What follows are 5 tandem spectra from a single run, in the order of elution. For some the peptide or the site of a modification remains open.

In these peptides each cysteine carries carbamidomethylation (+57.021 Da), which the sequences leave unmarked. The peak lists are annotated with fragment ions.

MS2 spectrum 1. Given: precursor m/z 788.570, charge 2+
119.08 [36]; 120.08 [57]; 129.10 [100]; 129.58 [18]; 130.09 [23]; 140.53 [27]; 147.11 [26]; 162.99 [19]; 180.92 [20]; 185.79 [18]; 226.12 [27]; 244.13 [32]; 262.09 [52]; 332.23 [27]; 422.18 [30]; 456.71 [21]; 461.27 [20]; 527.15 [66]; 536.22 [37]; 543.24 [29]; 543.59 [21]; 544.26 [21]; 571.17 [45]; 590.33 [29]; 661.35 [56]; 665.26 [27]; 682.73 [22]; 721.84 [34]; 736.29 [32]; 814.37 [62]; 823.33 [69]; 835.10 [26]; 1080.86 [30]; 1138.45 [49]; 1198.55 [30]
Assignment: no reliable match
Precursor neutral mass: 1575.125 Da

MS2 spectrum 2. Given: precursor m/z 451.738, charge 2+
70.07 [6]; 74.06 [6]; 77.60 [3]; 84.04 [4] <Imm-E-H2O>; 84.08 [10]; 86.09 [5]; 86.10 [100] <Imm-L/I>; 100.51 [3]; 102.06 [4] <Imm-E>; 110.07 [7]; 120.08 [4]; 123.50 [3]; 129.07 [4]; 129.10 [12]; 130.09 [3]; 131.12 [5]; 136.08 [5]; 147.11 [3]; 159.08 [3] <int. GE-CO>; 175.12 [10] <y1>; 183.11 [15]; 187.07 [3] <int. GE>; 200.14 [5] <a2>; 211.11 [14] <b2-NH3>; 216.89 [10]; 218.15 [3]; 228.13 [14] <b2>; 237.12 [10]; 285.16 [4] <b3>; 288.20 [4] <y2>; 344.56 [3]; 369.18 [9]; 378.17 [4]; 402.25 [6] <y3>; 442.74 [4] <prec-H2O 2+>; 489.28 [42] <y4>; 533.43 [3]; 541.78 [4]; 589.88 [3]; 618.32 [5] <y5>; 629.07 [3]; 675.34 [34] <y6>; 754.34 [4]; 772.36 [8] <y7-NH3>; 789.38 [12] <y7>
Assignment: LNGESNLR - 99%
Molecular formula: C36H63N13O14 | Organism: Homo sapiens | Precursor neutral mass: 901.461 Da | Stretches of unproven order: none

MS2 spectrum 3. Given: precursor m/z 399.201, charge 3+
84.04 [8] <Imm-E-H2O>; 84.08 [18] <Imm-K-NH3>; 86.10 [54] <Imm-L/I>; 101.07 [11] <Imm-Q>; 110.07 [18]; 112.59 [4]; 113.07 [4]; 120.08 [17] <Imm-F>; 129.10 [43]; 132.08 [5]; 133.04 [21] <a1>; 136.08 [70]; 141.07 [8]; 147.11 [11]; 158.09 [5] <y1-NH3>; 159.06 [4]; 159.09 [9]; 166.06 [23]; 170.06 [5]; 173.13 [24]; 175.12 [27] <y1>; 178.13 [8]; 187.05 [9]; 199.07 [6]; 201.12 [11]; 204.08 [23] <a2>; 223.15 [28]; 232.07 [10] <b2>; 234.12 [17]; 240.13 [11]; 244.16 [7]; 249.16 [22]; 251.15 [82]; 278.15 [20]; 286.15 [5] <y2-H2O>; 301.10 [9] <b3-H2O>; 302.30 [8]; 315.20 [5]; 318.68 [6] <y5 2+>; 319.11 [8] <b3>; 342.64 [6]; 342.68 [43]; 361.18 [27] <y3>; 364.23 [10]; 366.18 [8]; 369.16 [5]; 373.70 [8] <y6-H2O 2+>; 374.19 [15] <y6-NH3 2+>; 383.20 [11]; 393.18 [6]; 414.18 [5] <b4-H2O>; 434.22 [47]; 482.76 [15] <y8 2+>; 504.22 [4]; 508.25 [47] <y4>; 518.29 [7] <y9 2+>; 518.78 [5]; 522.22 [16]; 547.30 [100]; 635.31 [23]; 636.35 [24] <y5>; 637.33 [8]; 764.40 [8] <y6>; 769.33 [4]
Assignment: CASLQKFGER - 50% or CASIQKFGER - 50%
Mass alone cannot separate the I and L versions.
Precursor neutral mass: 1194.581 Da

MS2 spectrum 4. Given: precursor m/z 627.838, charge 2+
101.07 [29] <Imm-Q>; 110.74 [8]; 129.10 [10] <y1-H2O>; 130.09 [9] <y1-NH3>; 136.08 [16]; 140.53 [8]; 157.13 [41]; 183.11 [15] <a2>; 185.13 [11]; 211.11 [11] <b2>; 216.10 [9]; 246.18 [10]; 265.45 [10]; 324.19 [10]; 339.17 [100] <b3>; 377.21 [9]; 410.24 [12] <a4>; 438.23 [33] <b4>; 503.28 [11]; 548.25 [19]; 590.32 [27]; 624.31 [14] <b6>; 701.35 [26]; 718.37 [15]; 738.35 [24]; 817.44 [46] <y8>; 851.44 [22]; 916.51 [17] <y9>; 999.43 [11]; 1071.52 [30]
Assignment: [Gln->pyro-Glu]-QVQVEGLSGNIK - 90%
Molecular formula: C54H91N15O19 | Organism: Homo sapiens | Precursor neutral mass: 1253.661 Da | Stretches of unproven order: Q1-V2, E5-G6, L7-K12

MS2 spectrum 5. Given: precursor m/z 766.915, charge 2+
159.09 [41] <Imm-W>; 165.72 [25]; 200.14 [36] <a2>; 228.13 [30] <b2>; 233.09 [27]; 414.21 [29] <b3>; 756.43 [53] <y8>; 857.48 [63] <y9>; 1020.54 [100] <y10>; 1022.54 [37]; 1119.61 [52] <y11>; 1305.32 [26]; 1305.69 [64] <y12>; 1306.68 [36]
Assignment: QVWVYTGASVLGPR - 90%
Molecular formula: C71H109N19O19 | Organism: Homo sapiens | Precursor neutral mass: 1531.815 Da | Stretches of unproven order: Q1-V2, G7-R14

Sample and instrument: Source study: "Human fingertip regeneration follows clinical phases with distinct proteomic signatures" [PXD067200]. The sample comes from Homo sapiens. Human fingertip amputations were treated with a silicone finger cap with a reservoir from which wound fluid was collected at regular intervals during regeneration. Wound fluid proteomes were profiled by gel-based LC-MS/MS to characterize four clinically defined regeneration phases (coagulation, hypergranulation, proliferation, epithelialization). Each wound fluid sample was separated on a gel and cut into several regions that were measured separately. Sample conditions: material: wound fluid; clinical group: fingertip amputation wound; treatment: silicone finger cap. Cleavage enzyme: trypsin. Note that the instrument was Q Exactive HF.